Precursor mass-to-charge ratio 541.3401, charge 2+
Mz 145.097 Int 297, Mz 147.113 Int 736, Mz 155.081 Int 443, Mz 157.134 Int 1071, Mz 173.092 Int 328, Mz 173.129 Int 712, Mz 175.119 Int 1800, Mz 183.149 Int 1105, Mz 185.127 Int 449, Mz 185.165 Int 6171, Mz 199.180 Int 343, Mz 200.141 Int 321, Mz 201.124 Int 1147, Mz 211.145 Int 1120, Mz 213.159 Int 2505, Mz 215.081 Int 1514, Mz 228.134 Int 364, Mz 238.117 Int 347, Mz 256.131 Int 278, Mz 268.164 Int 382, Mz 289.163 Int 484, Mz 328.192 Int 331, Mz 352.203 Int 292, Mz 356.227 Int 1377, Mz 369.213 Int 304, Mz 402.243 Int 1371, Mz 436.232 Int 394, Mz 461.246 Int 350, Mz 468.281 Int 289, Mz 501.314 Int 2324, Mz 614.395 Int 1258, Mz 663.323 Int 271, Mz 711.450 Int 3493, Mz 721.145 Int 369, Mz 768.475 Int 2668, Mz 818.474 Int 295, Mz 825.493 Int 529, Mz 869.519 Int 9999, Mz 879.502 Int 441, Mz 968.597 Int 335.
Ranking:
1. LVTGPLVLNR - 0.99
Monoisotopic mass: 1080.6655 Da
Matched intensity: 84%
Bonds covered: 9 of 9
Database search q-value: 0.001
Protein: Large ribosomal subunit protein eL6 (RPL6, Q02878)
Organism: Homo sapiens
Observed mass: 1080.666 Da
Order not fixed by the main ion series: none
Interpreted peaks: 869.519 = y8, 185.165 = a2, 711.450 = y6, 768.475 = y7, 213.159 = b2, 501.314 = y4, 175.119 = y1, 356.227 = y6^2, 402.243 = y3, 614.395 = y5, 201.124 = internal-VT, 211.145 = internal-PL, 183.149 = internal-PL-28, 173.129 = internal-VT-28, 289.163 = y2, 155.081 = internal-GP, 268.164 = internal-GPL, 228.134 = internal-LN, 238.117 = internal-TGP-18, 968.597 = y9, 200.141 = internal-LN-28, 369.213 = internal-TGPL, 468.281 = b5, 256.131 = internal-TGP

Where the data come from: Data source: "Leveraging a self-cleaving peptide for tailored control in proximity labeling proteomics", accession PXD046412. organism=Homo sapiens. Proteins were proteolysed with trypsin. Source instrument: Q Exactive HF. Multiply charged fragments may be listed at their singly charged m/z, since the data were charge-deconvoluted.